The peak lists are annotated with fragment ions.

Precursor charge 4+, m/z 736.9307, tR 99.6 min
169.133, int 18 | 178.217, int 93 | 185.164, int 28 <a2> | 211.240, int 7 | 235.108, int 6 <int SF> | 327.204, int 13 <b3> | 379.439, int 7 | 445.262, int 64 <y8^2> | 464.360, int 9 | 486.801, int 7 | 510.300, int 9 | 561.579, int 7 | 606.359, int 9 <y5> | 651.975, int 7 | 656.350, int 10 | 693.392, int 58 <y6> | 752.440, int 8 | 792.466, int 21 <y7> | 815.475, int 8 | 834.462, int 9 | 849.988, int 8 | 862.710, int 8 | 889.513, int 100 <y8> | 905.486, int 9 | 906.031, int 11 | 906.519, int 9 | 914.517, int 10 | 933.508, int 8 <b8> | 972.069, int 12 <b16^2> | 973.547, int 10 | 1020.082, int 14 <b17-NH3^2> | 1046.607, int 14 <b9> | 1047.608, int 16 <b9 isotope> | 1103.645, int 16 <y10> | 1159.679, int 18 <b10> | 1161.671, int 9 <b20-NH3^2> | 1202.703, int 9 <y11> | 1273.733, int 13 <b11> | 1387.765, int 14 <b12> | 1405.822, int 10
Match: LVNLQHLDLLNNK[+114.0429]LVTLPVSFAQLK
P(correct): 0.99
Chemical formula: C135H226N36O37; Calculated mass: 2943.6910 Da; Precursor mass error: +0.9 ppm; Explained intensity: 62%; Bonds covered: 13 of 24; Organism: Homo sapiens; Stretches of unproven order: L1-N3, L4-D8, K13-L14, F21-K25

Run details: The sample originates from Homo sapiens. Sample details: strain: HEK293T; material: cells; genotype: mysterin RZ finger mutant (H4509A) overexpression; extract: K-ε-GG ubiquitin remnant peptide enrichment. Proteolysis was carried out with trypsin. How were the spectra acquired? On Orbitrap Fusion Lumos, using HCD.